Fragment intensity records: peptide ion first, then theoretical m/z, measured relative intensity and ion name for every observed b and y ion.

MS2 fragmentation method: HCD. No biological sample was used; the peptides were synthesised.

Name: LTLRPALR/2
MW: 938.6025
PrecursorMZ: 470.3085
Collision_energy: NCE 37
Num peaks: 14
175.119 84 y1
215.139 28 b2
228.650 5 y4++
288.203 3 y2
306.701 4 y5++
326.711 2 b6++
359.240 3 y3
363.243 10 y6++
413.767 9 y7++
456.293 100 y4
484.324 18 b4
652.414 20 b6
725.478 2 y6
765.498 22 b7

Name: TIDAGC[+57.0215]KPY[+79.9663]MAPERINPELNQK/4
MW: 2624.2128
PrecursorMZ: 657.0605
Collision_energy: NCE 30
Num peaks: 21
147.113 4 y1
215.139 15 b2
275.171 2 y2
330.166 5 b3
389.214 3 y3
502.298 3 y4
556.315 1 y9++
627.297 4 y15+++
669.362 5 y11++
669.996 4 y16+++
704.881 1 y12++
723.339 1 y17+++
728.394 3 y6
742.346 12 y18+++
766.025 21 y19+++
770.401 1 y13++
804.368 100 y20+++
842.062 4 y21+++
940.442 24 y15++
997.947 1 b17++
1004.490 3 y16++

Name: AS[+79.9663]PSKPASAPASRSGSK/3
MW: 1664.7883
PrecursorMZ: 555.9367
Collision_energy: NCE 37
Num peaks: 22
147.113 5 y1
234.145 1 y2
239.043 5 b2
311.169 3 y6++
346.688 1 y7++
378.198 2 y4
395.214 82 y8++
430.733 5 y9++
474.249 4 y10++
509.767 2 y11++
534.299 2 y5
558.294 41 y12++
621.331 22 y6
622.341 12 y13++
665.857 7 y14++
692.369 34 y7
714.384 3 y15++
789.421 100 y8
860.458 11 y9
947.490 16 y10
1018.528 8 y11
1115.580 25 y12